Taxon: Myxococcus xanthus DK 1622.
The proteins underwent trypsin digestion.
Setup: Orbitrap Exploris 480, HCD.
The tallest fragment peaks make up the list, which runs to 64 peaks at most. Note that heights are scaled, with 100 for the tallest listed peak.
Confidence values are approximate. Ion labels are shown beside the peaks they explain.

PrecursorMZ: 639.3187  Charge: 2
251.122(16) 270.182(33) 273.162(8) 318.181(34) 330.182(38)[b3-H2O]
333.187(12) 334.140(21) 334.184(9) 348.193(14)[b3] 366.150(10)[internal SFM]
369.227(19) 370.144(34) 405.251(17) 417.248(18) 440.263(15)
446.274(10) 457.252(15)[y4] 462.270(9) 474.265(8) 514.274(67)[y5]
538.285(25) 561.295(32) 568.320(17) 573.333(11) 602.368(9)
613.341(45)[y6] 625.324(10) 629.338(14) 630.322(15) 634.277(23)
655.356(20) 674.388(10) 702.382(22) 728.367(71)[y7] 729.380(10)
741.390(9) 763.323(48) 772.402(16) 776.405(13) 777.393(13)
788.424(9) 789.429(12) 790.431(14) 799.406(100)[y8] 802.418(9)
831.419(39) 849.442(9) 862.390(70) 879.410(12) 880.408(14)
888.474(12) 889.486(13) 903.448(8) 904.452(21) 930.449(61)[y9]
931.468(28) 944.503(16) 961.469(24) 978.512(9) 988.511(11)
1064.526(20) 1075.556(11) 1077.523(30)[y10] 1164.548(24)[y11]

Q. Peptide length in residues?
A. Peptide length = 12 residues.

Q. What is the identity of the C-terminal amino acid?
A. R (arginine).

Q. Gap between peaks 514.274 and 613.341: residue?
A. The spacing comes out at 99.067. That corresponds to valine (V), residue mass 99.068.

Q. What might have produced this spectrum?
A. LSFMADVGGPQR (99%)
Likely also present: KYIGYFPENFSQAPPR (3+), giving 369.227 y3, 405.251 b3, 440.263 y4, 462.270 b4, 568.320 y5, 655.356 y6, 772.402 b6, 802.418 y7